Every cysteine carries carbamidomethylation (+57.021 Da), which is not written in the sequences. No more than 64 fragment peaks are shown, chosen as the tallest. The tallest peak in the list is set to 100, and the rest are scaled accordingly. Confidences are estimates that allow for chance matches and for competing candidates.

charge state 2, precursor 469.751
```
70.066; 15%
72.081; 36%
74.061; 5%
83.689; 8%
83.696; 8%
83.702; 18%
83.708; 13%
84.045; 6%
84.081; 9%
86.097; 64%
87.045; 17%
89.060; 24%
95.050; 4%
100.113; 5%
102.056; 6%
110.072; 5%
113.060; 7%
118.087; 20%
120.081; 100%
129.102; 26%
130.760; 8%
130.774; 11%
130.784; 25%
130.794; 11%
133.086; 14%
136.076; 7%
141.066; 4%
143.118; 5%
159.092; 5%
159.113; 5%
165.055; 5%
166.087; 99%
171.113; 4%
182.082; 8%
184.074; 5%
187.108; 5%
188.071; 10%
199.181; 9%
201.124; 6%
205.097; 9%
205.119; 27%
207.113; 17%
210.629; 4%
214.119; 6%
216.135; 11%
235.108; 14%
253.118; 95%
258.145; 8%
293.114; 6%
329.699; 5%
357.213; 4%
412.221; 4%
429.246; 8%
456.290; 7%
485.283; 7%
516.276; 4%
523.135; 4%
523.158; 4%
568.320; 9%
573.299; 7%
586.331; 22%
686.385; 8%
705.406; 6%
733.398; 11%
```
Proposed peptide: SKNVSGISF
Match confidence: very high, 98%
Theoretical neutral mass: 937.4869 Da
Share of listed intensity explained: 53%
Bonds covered: 6 of 8
Precursor neutral mass: 937.487 Da
Fragment annotation: imm(V) 72.08, imm(K-NH3) 84.08, imm(L/I) 86.10, imm(F) 120.08, internal GI-CO 143.12, internal VS-CO 159.11, y(1)+ 166.09, internal GI 171.11, internal VS 187.11, internal IS 201.12, internal NV 214.12, b(2)+ 216.14, y(2)-H2O+ 235.11, y(2)+ 253.12, internal SGI 258.15, internal VSGI 357.21, b(4)-NH3+ 412.22, b(4)+ 429.25, b(5)+ 516.28, b(6)+ 573.30, b(7)+ 686.39

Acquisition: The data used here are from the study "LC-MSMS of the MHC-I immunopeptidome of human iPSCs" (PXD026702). The sample is from Homo sapiens. No protease digestion was performed before the peptides were measured. Measurements were performed with Q Exactive HF as the instrument.